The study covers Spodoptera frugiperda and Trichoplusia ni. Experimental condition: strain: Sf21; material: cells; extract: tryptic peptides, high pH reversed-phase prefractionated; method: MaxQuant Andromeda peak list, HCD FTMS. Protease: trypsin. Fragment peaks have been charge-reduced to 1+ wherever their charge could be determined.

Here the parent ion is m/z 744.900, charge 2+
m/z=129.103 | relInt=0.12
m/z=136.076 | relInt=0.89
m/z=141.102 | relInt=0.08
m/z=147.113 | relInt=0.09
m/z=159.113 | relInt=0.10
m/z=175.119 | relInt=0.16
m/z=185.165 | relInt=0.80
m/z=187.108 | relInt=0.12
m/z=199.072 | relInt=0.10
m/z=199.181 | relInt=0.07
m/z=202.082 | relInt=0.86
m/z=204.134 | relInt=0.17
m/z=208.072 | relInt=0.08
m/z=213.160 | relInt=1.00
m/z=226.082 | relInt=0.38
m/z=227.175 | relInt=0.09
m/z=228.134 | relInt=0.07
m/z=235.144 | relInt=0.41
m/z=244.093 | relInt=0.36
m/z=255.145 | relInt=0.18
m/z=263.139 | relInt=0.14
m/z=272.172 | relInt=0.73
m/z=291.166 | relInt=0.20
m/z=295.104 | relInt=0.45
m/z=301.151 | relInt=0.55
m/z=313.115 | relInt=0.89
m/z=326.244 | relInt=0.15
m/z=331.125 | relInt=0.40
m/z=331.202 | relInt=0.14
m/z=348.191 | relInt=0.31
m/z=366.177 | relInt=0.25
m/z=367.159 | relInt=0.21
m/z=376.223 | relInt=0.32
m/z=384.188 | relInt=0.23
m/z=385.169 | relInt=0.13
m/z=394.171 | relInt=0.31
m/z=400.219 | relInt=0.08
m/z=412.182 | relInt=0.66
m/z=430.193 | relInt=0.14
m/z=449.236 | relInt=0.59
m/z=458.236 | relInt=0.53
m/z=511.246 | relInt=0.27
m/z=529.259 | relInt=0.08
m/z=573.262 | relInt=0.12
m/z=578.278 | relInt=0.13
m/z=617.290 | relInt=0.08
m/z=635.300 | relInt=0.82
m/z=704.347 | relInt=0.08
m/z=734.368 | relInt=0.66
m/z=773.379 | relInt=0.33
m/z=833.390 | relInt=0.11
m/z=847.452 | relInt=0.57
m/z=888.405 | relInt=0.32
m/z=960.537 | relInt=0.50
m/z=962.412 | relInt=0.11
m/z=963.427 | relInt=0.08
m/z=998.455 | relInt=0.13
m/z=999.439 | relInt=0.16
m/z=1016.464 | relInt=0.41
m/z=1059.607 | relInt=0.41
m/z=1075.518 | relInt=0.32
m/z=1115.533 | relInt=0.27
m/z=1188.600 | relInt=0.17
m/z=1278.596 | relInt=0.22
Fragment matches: y1 +K = 147.113; y2 +G = 204.134; y3 +S = 291.166; y4 +G = 348.191; y5 +T = 449.236; y6 +E = 578.278; y7 +G = 635.300; y8 +V = 734.368; y9 +I = 847.452; y10 +I = 960.537; y11 +V = 1059.607; b2 +EN = 244.093; b3 +S = 331.125; b4 +V = 430.193; b5 +V = 529.259; y1-H2O = 129.103; y2-NH3 = 187.108; y7-H2O = 617.290; b2-H2O = 226.082; b3-H2O = 313.115; b4-H2O = 412.182; b5-H2O = 511.246; internal-GSG = 202.082; internal-NSV = 301.151; internal-VII = 326.244; internal-NSVV = 400.219
ID: ENSVVIIVGETGSGK - 0.99
Calculated mass: 1487.7831 Da
Bonds covered: 13 of 14
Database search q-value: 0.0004
Neutral mass: 1487.785 Da
Residues whose order the peaks leave open: E1-N2